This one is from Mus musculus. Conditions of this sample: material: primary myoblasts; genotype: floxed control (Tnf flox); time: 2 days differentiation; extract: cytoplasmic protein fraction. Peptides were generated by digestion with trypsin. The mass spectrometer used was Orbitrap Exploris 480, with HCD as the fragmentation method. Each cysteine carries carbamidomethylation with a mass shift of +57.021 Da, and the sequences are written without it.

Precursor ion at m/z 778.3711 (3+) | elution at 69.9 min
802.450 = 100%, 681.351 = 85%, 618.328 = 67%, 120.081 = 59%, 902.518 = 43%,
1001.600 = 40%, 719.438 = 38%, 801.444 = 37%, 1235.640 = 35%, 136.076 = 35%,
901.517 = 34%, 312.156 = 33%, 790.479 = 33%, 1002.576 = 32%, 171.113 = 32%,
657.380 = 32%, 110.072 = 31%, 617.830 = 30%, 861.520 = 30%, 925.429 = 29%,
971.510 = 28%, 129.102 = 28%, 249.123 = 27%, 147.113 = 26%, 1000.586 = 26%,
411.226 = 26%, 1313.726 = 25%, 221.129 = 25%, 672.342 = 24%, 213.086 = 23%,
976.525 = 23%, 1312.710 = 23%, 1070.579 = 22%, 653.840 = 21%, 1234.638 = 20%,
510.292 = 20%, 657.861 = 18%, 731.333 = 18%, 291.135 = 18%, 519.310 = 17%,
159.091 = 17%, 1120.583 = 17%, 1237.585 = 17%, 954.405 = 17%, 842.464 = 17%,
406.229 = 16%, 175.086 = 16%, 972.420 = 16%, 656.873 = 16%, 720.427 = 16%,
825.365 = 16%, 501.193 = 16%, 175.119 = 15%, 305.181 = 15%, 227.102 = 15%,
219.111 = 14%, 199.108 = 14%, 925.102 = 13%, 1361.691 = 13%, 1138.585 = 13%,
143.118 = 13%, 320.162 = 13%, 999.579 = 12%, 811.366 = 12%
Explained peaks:
- y1 +K, 147.113
- y3 +SA, 305.181
- y4 +T, 406.229
- y5 +L, 519.310
- y7 +SL, 719.438
- y8 +A, 790.479
- y9 +A, 861.520
- y10 +D, 976.525
- y12 +GS, 1120.583
- y15 +PGS, 1361.691
- y15(2+), 681.351
- b2 +FA, 219.111
- b8, 972.420
- y1-H2O, 129.102
- y15-H2O(2+), 672.342
- b7-H2O, 825.365
- b8-H2O, 954.405
- internal-PGSGSD, 501.193
- imm F, 120.081
- imm Y, 136.076
ID: FASYCLTEPGSGSDAASLLTSAK
Match probability: 99%
Monoisotopic mass: 2332.0893 Da
Matched intensity: 32%
From protein: Isobutyryl-CoA dehydrogenase, mitochondrial (Acad8, Q9D7B6)
Species: Mus musculus
Precursor neutral mass: 2332.091 Da